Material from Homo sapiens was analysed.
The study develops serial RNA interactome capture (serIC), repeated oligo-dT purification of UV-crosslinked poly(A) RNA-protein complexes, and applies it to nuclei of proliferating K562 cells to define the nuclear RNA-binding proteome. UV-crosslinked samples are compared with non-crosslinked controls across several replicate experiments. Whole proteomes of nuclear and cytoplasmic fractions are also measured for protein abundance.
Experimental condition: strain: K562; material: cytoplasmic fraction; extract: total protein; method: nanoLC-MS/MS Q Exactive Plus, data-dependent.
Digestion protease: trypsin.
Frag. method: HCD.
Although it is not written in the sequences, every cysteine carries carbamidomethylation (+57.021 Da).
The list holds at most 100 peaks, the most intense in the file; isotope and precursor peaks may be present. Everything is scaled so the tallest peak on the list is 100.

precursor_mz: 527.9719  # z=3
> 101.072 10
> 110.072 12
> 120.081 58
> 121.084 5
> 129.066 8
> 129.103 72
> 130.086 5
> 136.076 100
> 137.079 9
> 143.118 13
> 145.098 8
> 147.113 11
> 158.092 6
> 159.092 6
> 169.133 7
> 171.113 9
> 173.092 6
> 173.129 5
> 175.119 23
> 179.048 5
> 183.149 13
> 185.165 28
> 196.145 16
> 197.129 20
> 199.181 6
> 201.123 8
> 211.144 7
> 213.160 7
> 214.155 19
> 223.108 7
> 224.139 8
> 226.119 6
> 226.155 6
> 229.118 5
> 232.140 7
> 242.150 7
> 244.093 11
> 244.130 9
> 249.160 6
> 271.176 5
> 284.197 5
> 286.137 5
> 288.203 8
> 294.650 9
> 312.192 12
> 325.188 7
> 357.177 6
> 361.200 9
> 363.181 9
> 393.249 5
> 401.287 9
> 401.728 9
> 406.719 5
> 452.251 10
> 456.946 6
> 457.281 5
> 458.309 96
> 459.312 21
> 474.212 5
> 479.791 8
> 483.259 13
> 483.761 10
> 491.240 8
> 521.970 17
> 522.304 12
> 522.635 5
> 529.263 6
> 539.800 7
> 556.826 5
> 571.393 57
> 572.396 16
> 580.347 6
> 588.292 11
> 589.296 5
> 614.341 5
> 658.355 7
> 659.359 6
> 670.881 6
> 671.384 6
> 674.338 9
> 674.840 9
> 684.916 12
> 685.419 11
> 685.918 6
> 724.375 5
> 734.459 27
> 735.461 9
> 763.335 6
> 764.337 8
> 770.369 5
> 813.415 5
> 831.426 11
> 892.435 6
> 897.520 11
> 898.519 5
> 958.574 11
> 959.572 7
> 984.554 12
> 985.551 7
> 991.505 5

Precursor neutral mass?
Evaluating 3 × (m/z − 1.00728) gives 1580.894 Da.

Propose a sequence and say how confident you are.
QILDKSYYLGLLR
Conf.: 99%
Close rivals: n/a

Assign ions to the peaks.
101.072: a1, 136.076: Y immonium, 137.079: Y immonium isotope, 143.118: internal-LG-CO, 158.092: y1-NH3, 171.113: internal-LG, 175.119: y1, 201.123: internal-LD-CO, 214.155: a2, 224.139: b2-H2O, 229.118: internal-LD, 242.150: b2, 244.130: internal-DK, 271.176: y2-NH3, 284.197: internal-LGL, 288.203: y2, 401.287: y3, 452.251: b4-H2O, 458.309: y4, 459.312: y4 isotope, 521.970: prec-H2O+++, 522.304: prec-H2O+++ isotope, 522.635: prec-H2O+++ 2nd isotope, 556.826: y9++, 571.393: y5, 572.396: y5 isotope, 580.347: b5-H2O, 614.341: y10++, 670.881: y11++, 671.384: y11++ isotope, 734.459: y6, 735.461: y6 isotope, 831.426: b7-NH3, 897.520: y7, 898.519: y7 isotope, 984.554: y8, 985.551: y8 isotope

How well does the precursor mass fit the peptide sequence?
m/z calculated: 527.9715. Resulting error: +0.8 ppm.

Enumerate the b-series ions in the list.
b2.

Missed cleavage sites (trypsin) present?
Yes; the enzyme missed 1, after K5.